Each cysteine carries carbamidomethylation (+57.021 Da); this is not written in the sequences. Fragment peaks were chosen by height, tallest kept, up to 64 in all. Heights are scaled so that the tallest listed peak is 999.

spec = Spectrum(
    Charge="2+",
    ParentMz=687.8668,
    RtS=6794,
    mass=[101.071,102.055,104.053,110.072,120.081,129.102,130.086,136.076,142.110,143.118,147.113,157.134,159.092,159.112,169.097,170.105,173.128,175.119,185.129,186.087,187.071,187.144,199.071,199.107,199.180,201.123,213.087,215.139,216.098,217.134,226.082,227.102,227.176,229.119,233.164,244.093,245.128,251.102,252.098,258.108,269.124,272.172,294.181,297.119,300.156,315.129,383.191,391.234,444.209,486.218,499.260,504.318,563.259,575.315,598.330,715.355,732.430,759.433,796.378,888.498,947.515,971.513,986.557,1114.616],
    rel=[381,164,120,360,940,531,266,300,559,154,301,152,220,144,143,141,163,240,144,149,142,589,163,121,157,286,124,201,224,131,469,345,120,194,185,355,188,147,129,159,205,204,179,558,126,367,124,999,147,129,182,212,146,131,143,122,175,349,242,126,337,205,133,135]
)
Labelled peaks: immonium Q = 101.071, a1+ = 102.055, immonium F = 120.081, y1-H2O+ = 129.102, y1-NH3+ = 130.086, y1+ = 147.113, a2+ = 216.098, b2-H2O+ = 226.082, b2+ = 244.093, y2+ = 294.181, b3-H2O+ = 297.119, b3+ = 315.129, y3+ = 391.234, internal SQLD = 444.209, y4+ = 504.318, y6+ = 732.430, y8+ = 947.515, y10-NH3+ = 1114.616
Matches:
#1 ENALSQLDIPFK (0.99)
Chemical formula: C62H99N15O20
Mass error: -0.0 ppm
From protein: Vacuolar protein sorting 13 homolog A (vps13a, A0A8P4KI59)
Residues: 45-56
Taxon: Dicentrarchus labrax
Order taken from the database: E1-N2, S5-Q6, L7-D8

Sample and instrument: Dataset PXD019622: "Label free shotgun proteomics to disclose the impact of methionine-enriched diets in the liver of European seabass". Sampled organism(s): Dicentrarchus labrax. Digestion of the proteins employed trypsin. The mass spectrometer was Q Exactive.